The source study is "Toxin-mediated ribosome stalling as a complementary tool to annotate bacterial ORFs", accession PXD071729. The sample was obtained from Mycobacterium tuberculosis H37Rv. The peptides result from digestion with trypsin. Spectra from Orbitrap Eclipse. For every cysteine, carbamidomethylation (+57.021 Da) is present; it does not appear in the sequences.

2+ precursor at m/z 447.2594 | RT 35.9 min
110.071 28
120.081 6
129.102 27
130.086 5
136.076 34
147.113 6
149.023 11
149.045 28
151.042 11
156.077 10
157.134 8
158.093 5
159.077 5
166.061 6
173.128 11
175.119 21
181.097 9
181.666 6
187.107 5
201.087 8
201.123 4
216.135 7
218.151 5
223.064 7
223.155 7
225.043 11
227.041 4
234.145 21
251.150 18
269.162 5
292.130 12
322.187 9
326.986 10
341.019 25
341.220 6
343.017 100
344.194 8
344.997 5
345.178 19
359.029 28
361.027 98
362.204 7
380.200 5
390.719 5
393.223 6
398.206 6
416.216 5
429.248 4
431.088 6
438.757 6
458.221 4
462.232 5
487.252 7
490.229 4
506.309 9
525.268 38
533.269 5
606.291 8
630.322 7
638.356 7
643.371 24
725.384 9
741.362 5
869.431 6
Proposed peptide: LHHLFAR
Certainty: 99%
Mods: none; Chemical formula: C42H64N14O8; Monoisotopic mass: 892.5032 Da; Mass error: +1.2 ppm; Cleavages seen: 5 of 6; Precursor neutral mass: 892.504 Da; Residues the ladder does not order: F5-A6
Ion assignments:
| m/z | ion |
|---|---|
| 110.071 | immonium H |
| 120.081 | immonium F |
| 158.093 | y1-NH3 |
| 175.119 | y1 |
| 223.155 | a2 |
| 251.150 | b2 |
| 322.187 | y5++ |
| 390.719 | y6++ |
| 393.223 | y3 |
| 506.309 | y4 |
| 643.371 | y5 |
Further peaks fit a co-eluting peptide: SKAEAESLYQSK, charge 3, m/z 447.56; its peaks: y1 147.113, b2 216.135, y2 234.145, y3 362.204, b4 416.216, b5 487.252, y4 525.268, y5 638.356, y6 725.384